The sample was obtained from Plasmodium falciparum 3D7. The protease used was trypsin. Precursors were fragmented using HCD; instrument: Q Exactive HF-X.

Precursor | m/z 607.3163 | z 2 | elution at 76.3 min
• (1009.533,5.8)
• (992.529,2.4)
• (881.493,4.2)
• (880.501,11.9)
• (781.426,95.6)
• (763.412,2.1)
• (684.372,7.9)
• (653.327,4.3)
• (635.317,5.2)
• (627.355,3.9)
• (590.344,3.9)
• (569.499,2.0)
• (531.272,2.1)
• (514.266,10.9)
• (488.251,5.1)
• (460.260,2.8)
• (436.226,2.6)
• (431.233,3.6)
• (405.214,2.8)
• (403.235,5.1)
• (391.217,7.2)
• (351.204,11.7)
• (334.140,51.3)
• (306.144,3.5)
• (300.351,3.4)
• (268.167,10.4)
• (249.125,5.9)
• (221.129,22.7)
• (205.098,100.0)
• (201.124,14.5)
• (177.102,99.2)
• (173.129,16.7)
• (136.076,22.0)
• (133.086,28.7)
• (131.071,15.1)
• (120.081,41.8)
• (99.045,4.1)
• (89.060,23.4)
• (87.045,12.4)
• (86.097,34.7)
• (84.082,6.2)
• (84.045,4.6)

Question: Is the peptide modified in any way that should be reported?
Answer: Nope.

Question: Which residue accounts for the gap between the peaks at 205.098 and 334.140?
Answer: A gap of 129.042 fits glutamate (E), residue mass 129.043.

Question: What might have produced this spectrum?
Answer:
#1 GFEVPGLYGFK | confident

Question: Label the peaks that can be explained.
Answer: imm(E-H2O) 84.045, imm(K-NH3) 84.082, imm(L/I) 86.097, imm(F) 120.081, imm(Y) 136.076, a(2)+ 177.102, b(2)+ 205.098, int(PGL) 268.167, a(3)+ 306.144, b(3)+ 334.140, y(3)+ 351.204, y(7)++ 391.217, int(PGLY) 431.233, int(PGLYG) 488.251, y(4)+ 514.266, y(5)+ 627.355, int(PGLYGF) 635.317, y(6)+ 684.372, y(7)+ 781.426, y(8)+ 880.501, y(9)+ 1009.533

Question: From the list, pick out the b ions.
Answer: b2 and b3.